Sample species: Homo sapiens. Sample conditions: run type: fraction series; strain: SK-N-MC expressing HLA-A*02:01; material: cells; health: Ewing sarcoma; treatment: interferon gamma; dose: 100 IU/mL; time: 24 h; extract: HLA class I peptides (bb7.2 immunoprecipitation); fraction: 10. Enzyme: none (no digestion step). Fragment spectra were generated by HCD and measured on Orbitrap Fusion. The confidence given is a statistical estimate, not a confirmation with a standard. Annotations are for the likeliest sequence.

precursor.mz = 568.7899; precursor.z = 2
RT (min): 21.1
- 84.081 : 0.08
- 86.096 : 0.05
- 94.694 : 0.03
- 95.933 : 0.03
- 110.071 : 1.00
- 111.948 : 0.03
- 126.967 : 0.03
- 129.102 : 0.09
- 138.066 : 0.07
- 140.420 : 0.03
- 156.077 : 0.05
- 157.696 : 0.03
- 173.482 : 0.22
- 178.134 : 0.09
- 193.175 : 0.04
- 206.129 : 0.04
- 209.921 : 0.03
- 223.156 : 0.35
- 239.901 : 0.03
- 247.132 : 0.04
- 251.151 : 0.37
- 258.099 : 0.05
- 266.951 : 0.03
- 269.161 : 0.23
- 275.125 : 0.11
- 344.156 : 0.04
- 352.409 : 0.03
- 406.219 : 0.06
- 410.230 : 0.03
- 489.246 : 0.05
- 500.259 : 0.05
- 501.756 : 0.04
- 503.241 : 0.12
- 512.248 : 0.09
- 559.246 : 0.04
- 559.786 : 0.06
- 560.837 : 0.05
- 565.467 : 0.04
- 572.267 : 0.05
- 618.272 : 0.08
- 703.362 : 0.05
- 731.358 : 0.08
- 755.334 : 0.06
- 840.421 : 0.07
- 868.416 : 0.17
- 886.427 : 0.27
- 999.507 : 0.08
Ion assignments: 269.16 -> y2 +HL, 406.22 -> y3 +H, 886.43 -> y7, 999.51 -> y8 +L, 500.26 -> y8^2, 251.15 -> b2 +HL, 731.36 -> b6, 868.42 -> b7 +H, 503.24 -> b8^2 +H, 223.16 -> a2, 703.36 -> a6, 840.42 -> a7, 559.79 -> parent-H2O^2, 247.13 -> HH-CO internal, 275.13 -> HH internal, 344.16 -> SQQ internal, 86.10 -> immonium L/I, 110.07 -> immonium H
ID: HLSQQHHHL (0.98)
Modified residues: none; Chemical formula: C49H73N19O13; Calculated monoisotopic mass: 1135.5635 Da; Cleavages seen: 5 of 8; From protein: RNA-binding protein 27 (RBM27, Q9P2N5); Taxon: Homo sapiens